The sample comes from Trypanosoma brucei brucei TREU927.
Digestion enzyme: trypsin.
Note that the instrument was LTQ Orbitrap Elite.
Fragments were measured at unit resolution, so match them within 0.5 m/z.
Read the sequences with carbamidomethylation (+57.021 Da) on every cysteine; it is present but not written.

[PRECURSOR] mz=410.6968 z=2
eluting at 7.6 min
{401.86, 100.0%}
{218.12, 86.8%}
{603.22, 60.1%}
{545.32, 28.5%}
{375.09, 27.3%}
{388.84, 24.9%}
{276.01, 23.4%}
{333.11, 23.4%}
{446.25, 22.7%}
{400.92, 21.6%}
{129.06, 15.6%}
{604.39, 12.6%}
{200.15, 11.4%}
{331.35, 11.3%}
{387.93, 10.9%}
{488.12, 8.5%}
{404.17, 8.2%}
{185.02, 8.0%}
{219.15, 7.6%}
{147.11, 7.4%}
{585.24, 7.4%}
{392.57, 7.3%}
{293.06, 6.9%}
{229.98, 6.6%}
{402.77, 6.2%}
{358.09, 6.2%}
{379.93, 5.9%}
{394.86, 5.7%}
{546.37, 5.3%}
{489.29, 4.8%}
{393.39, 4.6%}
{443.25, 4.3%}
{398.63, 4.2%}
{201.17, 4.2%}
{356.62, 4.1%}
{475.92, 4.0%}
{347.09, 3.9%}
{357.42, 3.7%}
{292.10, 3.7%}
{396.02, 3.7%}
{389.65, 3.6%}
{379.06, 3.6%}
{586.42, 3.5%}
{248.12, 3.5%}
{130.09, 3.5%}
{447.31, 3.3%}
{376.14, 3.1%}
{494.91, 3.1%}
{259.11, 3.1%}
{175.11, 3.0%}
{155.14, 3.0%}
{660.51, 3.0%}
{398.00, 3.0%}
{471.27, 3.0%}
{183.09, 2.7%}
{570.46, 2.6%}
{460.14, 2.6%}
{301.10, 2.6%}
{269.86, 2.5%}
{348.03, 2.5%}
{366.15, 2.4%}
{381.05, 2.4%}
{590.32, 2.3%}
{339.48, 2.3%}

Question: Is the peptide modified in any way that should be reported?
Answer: No, none.

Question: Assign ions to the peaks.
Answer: 147.11 y1, 218.12 y2, 333.11 y3, 446.25 y4, 545.32 y5, 276.01 b2, 375.09 b3, 488.12 b4, 603.22 b5, 129.06 y1-H2O, 200.15 y2-H2O, 585.24 b5-H2O, 248.12 a2, 347.09 a3, 401.86 precursor-H2O(2+), 376.14 b3+i, 447.31 y4+i, 546.37 y5+i, 586.42 b5-H2O+i, 604.39 b5+i

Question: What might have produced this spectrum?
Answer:
#1 CDVLDAK - secure

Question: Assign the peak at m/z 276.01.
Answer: The peak at m/z 276.01 belongs to b2, i.e. the first 2 residues (CD), charge 1+.

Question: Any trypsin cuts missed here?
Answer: Missed cleavages: none.